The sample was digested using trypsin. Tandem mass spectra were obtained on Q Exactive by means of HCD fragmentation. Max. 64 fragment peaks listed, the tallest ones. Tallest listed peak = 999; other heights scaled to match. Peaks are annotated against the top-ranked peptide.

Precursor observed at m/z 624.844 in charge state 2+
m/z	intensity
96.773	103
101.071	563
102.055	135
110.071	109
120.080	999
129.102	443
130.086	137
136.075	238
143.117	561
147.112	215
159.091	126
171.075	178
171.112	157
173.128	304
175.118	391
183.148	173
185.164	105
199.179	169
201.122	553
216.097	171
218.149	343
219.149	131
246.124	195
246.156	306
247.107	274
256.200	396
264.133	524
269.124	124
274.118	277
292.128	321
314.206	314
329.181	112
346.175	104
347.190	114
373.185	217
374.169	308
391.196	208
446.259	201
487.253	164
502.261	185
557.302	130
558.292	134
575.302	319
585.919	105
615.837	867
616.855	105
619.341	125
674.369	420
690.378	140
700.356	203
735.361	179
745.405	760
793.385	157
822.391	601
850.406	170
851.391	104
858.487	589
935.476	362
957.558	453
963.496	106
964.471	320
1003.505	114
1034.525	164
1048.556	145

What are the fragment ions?
147.11 y1
218.15 y2
347.19 y3
446.26 y4
674.37 y6
745.41 y7
858.49 y8
957.56 y9
292.13 b2
391.20 b3
129.10 y1-18
130.09 y1-17
201.12 y2-17
329.18 y3-18
274.12 b2-18
373.19 b3-18
374.17 b3-17
487.25 b4-17
557.30 b5-18
558.29 b5-17
101.07 a1
264.13 a2
615.84 p-18^2
102.06 imm. E
136.08 imm. Y

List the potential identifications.
QYVLAIDVEAK (confidence 0.99)

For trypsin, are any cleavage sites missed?
No missed cleavages.